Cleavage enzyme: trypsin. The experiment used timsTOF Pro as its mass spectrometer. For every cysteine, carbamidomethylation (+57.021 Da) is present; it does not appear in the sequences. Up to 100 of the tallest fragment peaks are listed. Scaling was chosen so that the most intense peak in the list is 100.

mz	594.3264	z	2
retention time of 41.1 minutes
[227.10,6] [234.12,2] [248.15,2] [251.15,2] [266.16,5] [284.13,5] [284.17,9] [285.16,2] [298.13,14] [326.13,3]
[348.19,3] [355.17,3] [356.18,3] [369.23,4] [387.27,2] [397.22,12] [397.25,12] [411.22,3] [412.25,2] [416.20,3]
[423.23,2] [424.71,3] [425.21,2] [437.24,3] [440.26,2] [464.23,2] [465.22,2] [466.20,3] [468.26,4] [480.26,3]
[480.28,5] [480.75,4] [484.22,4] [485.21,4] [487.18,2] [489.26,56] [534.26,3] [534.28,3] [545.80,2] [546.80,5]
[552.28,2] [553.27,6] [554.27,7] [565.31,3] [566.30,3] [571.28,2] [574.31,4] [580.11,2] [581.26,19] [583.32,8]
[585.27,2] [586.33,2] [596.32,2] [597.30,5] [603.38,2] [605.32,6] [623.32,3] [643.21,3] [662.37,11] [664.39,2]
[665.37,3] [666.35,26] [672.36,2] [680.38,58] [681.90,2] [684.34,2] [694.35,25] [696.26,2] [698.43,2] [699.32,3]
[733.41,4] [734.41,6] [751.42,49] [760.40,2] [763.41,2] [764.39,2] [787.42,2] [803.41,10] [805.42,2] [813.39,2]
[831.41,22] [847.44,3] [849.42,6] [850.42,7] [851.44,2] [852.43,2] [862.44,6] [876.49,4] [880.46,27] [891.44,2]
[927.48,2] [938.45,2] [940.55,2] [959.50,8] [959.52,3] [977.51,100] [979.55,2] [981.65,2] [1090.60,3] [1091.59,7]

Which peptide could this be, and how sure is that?
PLPEAPWIHK (99%)

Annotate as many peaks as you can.
284.17: y2 | 397.25: y3 | 583.32: y4 | 680.38: y5 | 751.42: y6 | 880.46: y7 | 977.51: y8 | 489.26: y8 2+ | 1090.60: y9 | 545.80: y9 2+ | 437.24: b4 | 605.32: b6 | 266.16: y2-H2O | 566.30: y4-NH3 | 862.44: y7-H2O | 959.50: y8-H2O | 480.26: y8-H2O 2+ | 227.10: internal-PE | 284.13: internal-PW | 298.13: internal-PEA | 355.17: internal-APW | 397.22: internal-PWI | 411.22: internal-LPEA | 468.26: internal-APWI | 484.22: internal-EAPW | 581.26: internal-PEAPW | 694.35: internal-PEAPWI

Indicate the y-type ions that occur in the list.
y2, y3, y4, y5, y6, y7, y8 and y9.